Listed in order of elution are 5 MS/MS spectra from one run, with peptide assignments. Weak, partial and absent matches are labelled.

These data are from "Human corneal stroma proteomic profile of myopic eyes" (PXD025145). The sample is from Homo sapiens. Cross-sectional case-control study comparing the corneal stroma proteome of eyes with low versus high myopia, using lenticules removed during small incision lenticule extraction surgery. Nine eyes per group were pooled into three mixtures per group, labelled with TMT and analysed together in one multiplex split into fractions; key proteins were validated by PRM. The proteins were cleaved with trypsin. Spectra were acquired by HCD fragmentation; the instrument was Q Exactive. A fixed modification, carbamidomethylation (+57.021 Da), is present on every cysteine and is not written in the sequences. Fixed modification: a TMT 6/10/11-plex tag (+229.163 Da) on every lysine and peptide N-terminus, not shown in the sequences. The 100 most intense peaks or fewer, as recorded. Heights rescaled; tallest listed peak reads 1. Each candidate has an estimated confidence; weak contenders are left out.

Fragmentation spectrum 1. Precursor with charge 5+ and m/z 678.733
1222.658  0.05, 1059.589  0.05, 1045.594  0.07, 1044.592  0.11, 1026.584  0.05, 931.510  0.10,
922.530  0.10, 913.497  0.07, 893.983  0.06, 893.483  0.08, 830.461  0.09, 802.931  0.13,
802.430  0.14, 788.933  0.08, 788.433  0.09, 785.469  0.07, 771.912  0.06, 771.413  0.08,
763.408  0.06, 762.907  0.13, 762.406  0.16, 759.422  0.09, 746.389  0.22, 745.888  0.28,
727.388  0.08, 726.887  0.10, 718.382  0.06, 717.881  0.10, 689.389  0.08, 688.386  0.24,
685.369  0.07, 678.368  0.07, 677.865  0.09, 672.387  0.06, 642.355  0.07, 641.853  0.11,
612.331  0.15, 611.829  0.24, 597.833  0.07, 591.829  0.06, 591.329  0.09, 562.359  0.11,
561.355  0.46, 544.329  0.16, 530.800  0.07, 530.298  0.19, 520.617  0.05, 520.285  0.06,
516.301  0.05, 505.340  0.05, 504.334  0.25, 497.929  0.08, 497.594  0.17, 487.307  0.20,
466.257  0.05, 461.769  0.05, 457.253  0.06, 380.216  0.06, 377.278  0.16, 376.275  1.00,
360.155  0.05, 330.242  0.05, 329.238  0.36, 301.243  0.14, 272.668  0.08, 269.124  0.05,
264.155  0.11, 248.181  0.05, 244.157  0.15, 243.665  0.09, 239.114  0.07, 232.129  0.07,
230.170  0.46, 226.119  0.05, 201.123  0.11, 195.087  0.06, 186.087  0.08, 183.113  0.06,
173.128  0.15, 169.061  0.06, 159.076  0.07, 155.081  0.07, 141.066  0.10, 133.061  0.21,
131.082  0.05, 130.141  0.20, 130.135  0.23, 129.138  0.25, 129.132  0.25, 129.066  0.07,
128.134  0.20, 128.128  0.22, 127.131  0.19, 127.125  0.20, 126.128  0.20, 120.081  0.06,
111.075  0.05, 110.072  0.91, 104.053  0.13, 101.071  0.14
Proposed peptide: VPFDAATLHTSTAMAAQ[Deamidated]HGMDDDGRGQK picked at isotope +2 (0.50) or VPFDAATLHTSTAMAAQHGMDDDGRGQK picked at isotope +3 (0.35)
The 1 Da shift has two readings: isotope or deamidation.
Protein match: Gelsolin (GSN, Q3SX14) | Taxon: Bos taurus
Annotation under the best match: 376.275 y1 | 110.072 imm(H) | 230.170 cleaved tag | 561.355 y3 | 329.238 b1 | 504.334 y2 | 129.132 reporter | 129.138 reporter | 688.386 b4 | 130.135 reporter | 128.128 reporter | 127.125 reporter | 487.307 y2-NH3 | 130.141 reporter | 126.128 reporter | 128.134 reporter | 127.131 reporter | 377.278 y1 13C | 762.406 b13-H2O^2+ | 544.329 y3-NH3 | 244.157 y2-NH3^2+ | 301.243 a1 | 101.071 imm(Q) | 762.907 b13-H2O^2+ 13C | 104.053 imm(M) | 1044.592 b8 | 562.359 y3 13C | 641.853 b10^2+ | 931.510 b7 | 726.887 b12-H2O^2+ | 759.422 b5 | 830.461 b6 | 591.329 b9^2+ | 272.668 y3-NH3^2+ | 727.388 b12-H2O^2+ 13C | 771.413 b13^2+ | 689.389 b4 13C | 186.087 GQ internal | 239.114 HT internal | 913.497 b7-H2O | 685.369 b11^2+ | 642.355 b10^2+ 13C | 1045.594 b8 13C | 195.087 HG internal | 771.912 b13^2+ 13C | 120.081 imm(F) | 591.829 b9^2+ 13C | 763.408 b13-H2O^2+ 13C2 | 330.242 b1 13C | 111.075 imm(H) 13C | 1026.584 b8-H2O | 360.155 PFD internal | 505.340 y2 13C

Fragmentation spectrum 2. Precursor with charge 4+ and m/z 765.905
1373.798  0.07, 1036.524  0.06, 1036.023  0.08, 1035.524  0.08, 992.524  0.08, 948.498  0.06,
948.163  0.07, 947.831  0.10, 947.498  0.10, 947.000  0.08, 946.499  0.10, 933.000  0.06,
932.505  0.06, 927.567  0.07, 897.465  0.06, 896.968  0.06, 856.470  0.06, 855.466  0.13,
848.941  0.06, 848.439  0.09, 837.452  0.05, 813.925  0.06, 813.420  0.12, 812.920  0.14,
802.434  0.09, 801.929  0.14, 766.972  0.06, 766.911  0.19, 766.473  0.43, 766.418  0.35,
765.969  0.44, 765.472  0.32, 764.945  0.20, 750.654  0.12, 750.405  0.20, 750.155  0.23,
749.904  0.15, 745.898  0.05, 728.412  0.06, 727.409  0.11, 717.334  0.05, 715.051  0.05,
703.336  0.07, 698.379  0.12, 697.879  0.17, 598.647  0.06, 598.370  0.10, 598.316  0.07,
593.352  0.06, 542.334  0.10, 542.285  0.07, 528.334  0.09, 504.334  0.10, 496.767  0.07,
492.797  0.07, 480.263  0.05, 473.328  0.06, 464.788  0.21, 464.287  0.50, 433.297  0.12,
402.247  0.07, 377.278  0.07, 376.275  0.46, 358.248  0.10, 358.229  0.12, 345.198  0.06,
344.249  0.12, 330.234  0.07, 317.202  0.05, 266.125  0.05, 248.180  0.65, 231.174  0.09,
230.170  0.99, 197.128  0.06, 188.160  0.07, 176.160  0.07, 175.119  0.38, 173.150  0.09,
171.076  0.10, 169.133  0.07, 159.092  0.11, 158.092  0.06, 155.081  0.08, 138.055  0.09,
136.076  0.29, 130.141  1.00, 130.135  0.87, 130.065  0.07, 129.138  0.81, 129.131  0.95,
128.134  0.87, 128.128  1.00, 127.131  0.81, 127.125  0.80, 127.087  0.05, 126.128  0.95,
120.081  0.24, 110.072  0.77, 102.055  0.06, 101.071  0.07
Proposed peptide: QKPDGVFQEDAPVIHQEM[Oxidation]IGGLR + a sodium ion in place of a proton (+21.982 Da) (site open) (0.75) or QKPDGVFQEDAPVIH[Oxidation]QEMIGGLR, carrying a sodium ion in place of a proton (+21.982 Da) at an undetermined site (0.10)
The doubt is over which residue is modified.
Protein match: Complement C3 (C3, P01024) | Taxon: Homo sapiens
Annotation under the best match: 130.141 reporter | 128.128 reporter | 230.170 cleaved tag | 126.128 reporter | 129.131 reporter | 128.134 reporter | 130.135 reporter | 129.138 reporter | 127.131 reporter | 127.125 reporter | 110.072 imm(H) | 464.287 b4^2+ | 175.119 y1 | 120.081 imm(F) | 750.155 precursor-CH4SO^4+ 13C | 464.788 b4^2+ 13C | 750.405 precursor-CH4SO^4+ 13C2 | 749.904 precursor-CH4SO^4+ | 812.920 b10^2+ | 855.466 y8-CH4SO | 813.420 b10^2+ 13C | 750.654 precursor-CH4SO^4+ 13C3 | 358.229 b1 | 727.409 y7-CH4SO | 358.248 b2^2+ | 598.370 y6-CH4SO | 946.499 b13^2+ | 542.334 b6^2+ | 947.498 b13^2+ 13C2 | 231.174 cleaved tag 13C | 848.439 b11^2+ | 947.000 b13^2+ 13C | 992.524 y9-CH4SO | 101.071 imm(Q) | 492.797 b5^2+ | 330.234 a1 | 402.247 y4 | 927.567 b4 | 813.925 b10^2+ 13C2 | 897.465 b12^2+ 13C | 896.968 b12^2+ | 856.470 y8-CH4SO 13C | 102.055 imm(E) | 158.092 y1-NH3 | 848.941 b11^2+ 13C | 728.412 y7-CH4SO 13C

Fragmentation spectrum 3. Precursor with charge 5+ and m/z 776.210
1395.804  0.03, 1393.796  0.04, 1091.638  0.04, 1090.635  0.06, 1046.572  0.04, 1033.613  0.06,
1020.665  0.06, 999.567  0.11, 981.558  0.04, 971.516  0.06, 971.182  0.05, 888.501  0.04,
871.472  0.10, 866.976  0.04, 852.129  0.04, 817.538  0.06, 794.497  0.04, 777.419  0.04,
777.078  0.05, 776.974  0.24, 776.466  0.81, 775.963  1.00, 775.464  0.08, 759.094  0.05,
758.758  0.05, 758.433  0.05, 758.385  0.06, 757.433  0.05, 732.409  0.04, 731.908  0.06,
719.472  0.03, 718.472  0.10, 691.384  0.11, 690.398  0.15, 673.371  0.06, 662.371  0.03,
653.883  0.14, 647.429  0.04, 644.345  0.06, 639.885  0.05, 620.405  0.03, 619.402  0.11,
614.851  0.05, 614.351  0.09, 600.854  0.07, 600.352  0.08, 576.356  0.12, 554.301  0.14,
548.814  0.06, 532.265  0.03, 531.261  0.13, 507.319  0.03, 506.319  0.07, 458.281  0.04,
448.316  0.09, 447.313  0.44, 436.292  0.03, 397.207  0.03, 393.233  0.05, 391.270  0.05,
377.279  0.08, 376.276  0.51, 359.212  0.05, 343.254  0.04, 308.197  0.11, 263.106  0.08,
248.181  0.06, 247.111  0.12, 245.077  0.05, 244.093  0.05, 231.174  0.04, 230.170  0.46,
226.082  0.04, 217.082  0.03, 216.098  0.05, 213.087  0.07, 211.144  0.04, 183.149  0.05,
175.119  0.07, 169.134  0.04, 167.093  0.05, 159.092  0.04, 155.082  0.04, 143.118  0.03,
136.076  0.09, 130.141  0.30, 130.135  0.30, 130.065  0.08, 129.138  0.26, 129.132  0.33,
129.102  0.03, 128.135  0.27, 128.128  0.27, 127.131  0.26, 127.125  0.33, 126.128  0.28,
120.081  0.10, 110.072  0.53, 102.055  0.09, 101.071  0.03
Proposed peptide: YLIVVTDGHPLEGYKEP[Oxidation]CGGLEDAVNEAK (0.55) or YLIVVTDGHP[Oxidation]LEGYKEPCGGLEDAVNEAK (0.10)
The doubt is over which residue is modified.
Annotation under the best match: 110.072 imm(H) | 376.276 y1 | 230.170 cleaved tag | 447.313 y2 | 129.132 reporter | 127.125 reporter | 130.141 reporter | 130.135 reporter | 126.128 reporter | 128.135 reporter | 128.128 reporter | 129.138 reporter | 127.131 reporter | 690.398 y4 | 576.356 y3 | 619.402 b3 | 718.472 b4 | 614.351 b9^2+ | 136.076 imm(Y) | 448.316 y2 13C | 102.055 imm(E) | 600.352 KEP[Oxidation] internal | 377.279 y1 13C | 506.319 b2 | 1090.635 b8 | 673.371 y4-NH3 | 1033.613 b7 | 817.538 b5 | 183.149 PL-CO internal | 244.093 NE internal | 393.233 b1 | 614.851 b9^2+ 13C | 245.077 ED internal | 216.098 NE-CO internal | 226.082 NE-H2O internal | 231.174 cleaved tag 13C | 1091.638 b8 13C | 211.144 PL internal | 217.082 TD internal | 507.319 b2 13C | 620.405 b3 13C | 719.472 b4 13C | 397.207 PLEG internal

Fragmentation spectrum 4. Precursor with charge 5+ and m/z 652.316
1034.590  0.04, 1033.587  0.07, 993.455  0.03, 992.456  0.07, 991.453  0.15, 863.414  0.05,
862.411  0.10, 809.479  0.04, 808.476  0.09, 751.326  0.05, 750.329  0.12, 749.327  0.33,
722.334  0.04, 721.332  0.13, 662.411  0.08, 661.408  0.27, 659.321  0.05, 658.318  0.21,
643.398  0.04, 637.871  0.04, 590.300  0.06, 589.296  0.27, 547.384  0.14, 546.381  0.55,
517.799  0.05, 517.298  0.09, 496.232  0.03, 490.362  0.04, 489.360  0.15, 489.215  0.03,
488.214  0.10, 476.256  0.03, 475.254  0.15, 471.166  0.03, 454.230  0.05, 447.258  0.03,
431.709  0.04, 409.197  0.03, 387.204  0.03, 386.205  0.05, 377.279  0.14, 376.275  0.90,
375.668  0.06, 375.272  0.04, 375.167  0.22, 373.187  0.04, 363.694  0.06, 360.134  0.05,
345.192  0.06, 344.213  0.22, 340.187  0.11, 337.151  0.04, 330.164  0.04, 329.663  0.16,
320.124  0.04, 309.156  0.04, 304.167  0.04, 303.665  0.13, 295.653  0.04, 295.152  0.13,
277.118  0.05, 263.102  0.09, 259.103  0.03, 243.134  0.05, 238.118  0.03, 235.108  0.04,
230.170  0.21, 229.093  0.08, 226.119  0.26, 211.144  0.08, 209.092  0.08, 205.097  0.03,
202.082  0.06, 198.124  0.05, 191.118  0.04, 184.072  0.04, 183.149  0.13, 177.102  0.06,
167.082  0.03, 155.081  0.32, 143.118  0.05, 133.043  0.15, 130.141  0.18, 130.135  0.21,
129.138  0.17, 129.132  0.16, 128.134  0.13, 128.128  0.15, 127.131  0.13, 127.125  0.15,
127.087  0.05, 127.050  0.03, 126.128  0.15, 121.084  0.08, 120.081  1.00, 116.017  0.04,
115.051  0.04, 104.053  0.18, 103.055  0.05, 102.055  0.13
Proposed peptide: NMNCIEMGGNPLENSGFEPGAFDGLK picked at isotope +1 (0.98)
Protein match: Biglycan (BGN, P21810) | Taxon: Homo sapiens
Annotation: 120.081 imm(F) | 376.275 y1 | 546.381 y3 | 749.327 b4 | 155.081 PG internal | 589.296 b3 | 661.408 y4 | 226.119 PGA internal | 344.213 b1 | 230.170 cleaved tag | 130.135 reporter | 104.053 imm(M) | 130.141 reporter | 129.138 reporter | 129.132 reporter | 991.453 b6 | 126.128 reporter | 475.254 b2 | 127.125 reporter | 128.128 reporter | 133.043 imm(C(cam)) | 489.360 y2 | 377.279 y1 13C | 547.384 y3 13C | 183.149 PL-CO internal | 128.134 reporter | 102.055 imm(E) | 127.131 reporter | 721.332 a4 | 750.329 b4 13C | 340.187 PLE internal | 488.214 PGAFD internal | 862.411 b5 | 808.476 y5 | 517.298 y8^2+ | 263.102 FD internal | 211.144 PL internal | 229.093 GGN internal | 662.411 y4 13C | 121.084 imm(F) 13C | 992.456 b6 13C | 1033.587 y8 | 590.300 b3 13C | 202.082 NS internal | 177.102 GF-CO internal | 127.087 PG-CO internal | 277.118 FE internal | 454.230 NPLE internal | 360.134 MGGN internal | 517.799 y8^2+ 13C | 243.134 IE internal | 863.414 b5 13C | 115.051 GG internal | 184.072 NS-H2O internal | 490.362 y2 13C | 235.108 FD-CO internal | 320.124 FDG internal | 722.334 a4 13C | 1034.590 y8 13C | 809.479 y5 13C | 643.398 y4-H2O | 373.187 PGAF internal | 489.215 PGAFD internal 13C | 476.256 b2 13C | 259.103 NSG internal | 447.258 a2 | 205.097 GF internal | 993.455 b6 13C2

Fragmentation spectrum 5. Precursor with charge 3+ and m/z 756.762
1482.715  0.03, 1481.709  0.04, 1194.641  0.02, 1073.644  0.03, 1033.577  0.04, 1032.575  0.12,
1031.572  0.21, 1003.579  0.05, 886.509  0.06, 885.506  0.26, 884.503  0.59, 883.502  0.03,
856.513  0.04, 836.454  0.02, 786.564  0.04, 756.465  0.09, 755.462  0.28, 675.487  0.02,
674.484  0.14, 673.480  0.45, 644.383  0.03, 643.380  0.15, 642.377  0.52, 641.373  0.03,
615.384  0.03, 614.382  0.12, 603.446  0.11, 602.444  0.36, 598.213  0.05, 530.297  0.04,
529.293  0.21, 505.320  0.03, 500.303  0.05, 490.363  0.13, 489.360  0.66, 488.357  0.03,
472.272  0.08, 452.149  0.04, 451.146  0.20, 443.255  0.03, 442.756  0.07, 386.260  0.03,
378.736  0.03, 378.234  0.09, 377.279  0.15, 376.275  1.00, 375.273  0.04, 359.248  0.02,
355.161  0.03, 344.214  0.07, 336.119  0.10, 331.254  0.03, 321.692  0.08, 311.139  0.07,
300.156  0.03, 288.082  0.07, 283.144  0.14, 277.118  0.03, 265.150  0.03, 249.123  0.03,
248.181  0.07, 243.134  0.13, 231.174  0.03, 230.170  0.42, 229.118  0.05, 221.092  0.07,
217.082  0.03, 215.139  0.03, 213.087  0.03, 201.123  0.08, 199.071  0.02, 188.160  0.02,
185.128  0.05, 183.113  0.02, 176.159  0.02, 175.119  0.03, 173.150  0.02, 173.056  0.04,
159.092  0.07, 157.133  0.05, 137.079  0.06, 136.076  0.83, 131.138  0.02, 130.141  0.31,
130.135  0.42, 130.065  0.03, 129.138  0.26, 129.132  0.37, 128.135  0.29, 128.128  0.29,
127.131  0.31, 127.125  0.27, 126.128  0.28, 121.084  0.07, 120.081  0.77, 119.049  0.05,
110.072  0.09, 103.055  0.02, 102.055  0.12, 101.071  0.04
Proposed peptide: NQGILEFYGDDIALLK picked at isotope +1 (0.99)
Protein match: Complement C2 (C2, P06681) | Taxon: Homo sapiens
Annotation: 376.275 y1 | 136.076 imm(Y) | 120.081 imm(F) | 489.360 y2 | 884.503 b6 | 642.377 b4 | 673.480 y4 | 230.170 cleaved tag | 130.135 reporter | 129.132 reporter | 602.444 y3 | 130.141 reporter | 127.131 reporter | 128.135 reporter | 128.128 reporter | 126.128 reporter | 127.125 reporter | 885.506 b6 13C | 129.138 reporter | 529.293 b3 | 1031.572 b7 | 451.146 YGDD internal | 643.380 b4 13C | 377.279 y1 13C | 674.484 y4 13C | 283.144 FY-CO internal | 243.134 LE internal | 490.363 y2 13C | 102.055 imm(E) | 1032.575 b7 13C | 614.382 a4 | 603.446 y3 13C | 336.119 YGD internal | 201.123 DI-CO internal | 472.272 b2 | 311.139 FY internal | 288.082 GDD internal | 344.214 b1 | 221.092 YG internal | 121.084 imm(F) 13C | 137.079 imm(Y) 13C | 886.509 b6 13C2 | 500.303 y7-NH3^2+ | 229.118 DI internal | 157.133 IA-CO internal | 185.128 IA internal | 1003.579 a7 | 530.297 b3 13C | 452.149 YGDD internal 13C | 1481.709 b11 | 1033.577 b7 13C2 | 856.513 a6 | 786.564 y5 | 101.071 imm(Q) | 173.056 GD internal | 249.123 EF-CO internal | 231.174 cleaved tag 13C | 615.384 a4 13C | 215.139 LE-CO internal | 277.118 EF internal | 300.156 DIA internal | 644.383 b4 13C2 | 1482.715 b11 13C | 1073.644 y8 | 675.487 y4 13C2 | 359.248 y1-NH3 | 131.138 reporter | 1194.641 b8